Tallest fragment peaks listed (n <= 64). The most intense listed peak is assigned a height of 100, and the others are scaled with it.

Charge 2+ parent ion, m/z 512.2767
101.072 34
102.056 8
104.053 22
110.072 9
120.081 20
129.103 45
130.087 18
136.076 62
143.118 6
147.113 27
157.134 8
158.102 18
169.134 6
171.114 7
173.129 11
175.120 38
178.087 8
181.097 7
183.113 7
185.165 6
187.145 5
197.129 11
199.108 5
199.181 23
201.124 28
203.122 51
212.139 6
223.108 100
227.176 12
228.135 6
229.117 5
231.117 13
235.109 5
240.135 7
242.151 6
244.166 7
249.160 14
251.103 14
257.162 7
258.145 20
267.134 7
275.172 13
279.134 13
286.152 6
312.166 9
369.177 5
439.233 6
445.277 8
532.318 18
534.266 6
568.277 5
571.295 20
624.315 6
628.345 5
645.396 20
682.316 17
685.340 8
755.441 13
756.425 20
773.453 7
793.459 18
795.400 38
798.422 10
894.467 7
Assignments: 147.113 y1, 275.172 y2, 445.277 y4, 645.396 y6, 773.453 y7, 251.103 b2, 129.103 y1-H2O, 130.087 y1-NH3, 257.162 y2-H2O, 258.145 y2-NH3, 755.441 y7-H2O, 756.425 y7-NH3, 223.108 a2, 101.072 Q immonium, 136.076 Y immonium
Best hit: SYQLSGLQK (firm)
Mods: none; Formula: C45H74N12O15; Precursor mass error: -0.8 ppm; Organism: Homo sapiens

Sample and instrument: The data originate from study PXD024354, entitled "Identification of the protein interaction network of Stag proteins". The sample originates from Homo sapiens. The protein sample was treated with trypsin for digestion. The instrument was Q Exactive. Note that fragments of known charge are reported as if singly charged.